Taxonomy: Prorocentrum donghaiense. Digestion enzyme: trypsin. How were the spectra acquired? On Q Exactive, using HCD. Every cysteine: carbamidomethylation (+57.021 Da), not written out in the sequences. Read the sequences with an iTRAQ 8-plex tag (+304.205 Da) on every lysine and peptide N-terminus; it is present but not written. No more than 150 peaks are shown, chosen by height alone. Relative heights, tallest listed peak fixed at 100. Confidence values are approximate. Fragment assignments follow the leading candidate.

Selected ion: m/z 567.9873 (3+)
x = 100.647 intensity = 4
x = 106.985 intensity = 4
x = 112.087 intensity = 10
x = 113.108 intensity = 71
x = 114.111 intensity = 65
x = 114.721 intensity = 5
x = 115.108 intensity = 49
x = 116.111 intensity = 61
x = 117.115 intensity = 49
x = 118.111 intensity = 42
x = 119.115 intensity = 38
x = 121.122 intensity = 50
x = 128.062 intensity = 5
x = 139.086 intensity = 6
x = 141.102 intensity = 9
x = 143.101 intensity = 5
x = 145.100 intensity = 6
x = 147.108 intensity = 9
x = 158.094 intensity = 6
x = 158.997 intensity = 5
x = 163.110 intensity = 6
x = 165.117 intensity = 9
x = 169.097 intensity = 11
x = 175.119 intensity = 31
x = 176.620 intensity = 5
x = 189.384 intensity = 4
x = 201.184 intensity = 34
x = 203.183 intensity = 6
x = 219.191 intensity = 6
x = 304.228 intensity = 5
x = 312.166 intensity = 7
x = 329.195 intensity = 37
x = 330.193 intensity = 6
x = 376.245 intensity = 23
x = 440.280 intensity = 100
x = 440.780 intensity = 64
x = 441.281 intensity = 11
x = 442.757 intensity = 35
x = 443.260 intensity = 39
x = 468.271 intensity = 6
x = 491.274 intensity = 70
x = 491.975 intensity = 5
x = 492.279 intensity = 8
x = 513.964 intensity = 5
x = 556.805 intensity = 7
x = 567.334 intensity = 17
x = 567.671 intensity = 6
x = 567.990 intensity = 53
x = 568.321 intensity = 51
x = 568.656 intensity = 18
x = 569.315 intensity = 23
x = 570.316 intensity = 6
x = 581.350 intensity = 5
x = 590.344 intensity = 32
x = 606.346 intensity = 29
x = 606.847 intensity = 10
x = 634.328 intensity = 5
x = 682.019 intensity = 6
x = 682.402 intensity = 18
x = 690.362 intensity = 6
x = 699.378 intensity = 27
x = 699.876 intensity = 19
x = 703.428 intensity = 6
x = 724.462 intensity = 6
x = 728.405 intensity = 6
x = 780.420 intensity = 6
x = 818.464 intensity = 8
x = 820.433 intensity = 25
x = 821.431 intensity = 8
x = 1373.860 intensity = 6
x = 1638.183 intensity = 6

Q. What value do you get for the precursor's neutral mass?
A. Subtract 1.00728 from the m/z and multiply the result by 3: 1700.940 Da.

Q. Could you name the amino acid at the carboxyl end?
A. That is arginine (R).

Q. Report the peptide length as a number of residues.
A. It has 13 residues.

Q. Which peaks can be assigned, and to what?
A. 175.119 = y1, 329.195 = y3, 442.757 = y8++, 556.805 = y10++, 606.346 = y11++, 376.245 = b1, 491.274 = b2, 590.344 = b3, 703.428 = b4, 818.464 = b5, 158.094 = y1-NH3, 312.166 = y3-NH3, 468.271 = y4-NH3, 682.402 = y6-NH3, 567.990 = parent+++, 112.087 = immonium R-NH3, 113.108 = reporter ion, 114.111 = reporter ion, 115.108 = reporter ion, 116.111 = reporter ion, 117.115 = reporter ion, 118.111 = reporter ion, 119.115 = reporter ion, 121.122 = reporter ion, 443.260 = y8++ iso1, 492.279 = b2 iso1, 568.321 = parent+++ iso1, 568.656 = parent+++ iso2, 606.847 = y11++ iso1

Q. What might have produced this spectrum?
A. ADVLDNALTRPGR
Probability: 99%

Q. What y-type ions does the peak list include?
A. y1, y3, y8, y10 and y11.